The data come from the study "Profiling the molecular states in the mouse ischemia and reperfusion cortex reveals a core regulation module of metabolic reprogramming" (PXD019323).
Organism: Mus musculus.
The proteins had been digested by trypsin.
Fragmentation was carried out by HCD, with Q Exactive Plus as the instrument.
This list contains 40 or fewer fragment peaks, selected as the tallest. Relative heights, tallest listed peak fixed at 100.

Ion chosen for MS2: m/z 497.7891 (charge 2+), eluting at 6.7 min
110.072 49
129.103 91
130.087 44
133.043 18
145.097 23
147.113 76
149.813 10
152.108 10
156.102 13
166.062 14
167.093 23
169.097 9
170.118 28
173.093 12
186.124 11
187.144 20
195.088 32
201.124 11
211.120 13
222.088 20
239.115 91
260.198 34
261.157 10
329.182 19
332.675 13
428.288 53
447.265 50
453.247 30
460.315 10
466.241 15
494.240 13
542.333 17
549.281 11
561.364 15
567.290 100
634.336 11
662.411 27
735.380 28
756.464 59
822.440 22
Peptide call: THK[hydroxyisobutyryl]NPALK (confidence 90%)
Modifications: hydroxyisobutyrylation on K3
Formula: C44H75N13O13
Precursor mass error: +2.9 ppm
Intensity explained: 69%
Taxon: Mus musculus
Neutral mass: 993.564 Da
Residues whose order the peaks leave open: none
Identified fragments: b4 (567.29); y1-H2O (129.10); b2 (239.12); y1 (147.11); y6 (756.46); y4 (428.29); y7²⁺ (447.27); imm. H (110.07); y1-NH3 (130.09); y2 (260.20); b3 (453.25); b6 (735.38); int(K[hydroxyisobutyryl]N) (329.18); y5 (542.33); int(HK[hydroxyisobutyryl]N) (466.24); b5²⁺ (332.68); a2 (211.12); b4-H2O (549.28); int(PA) (169.10)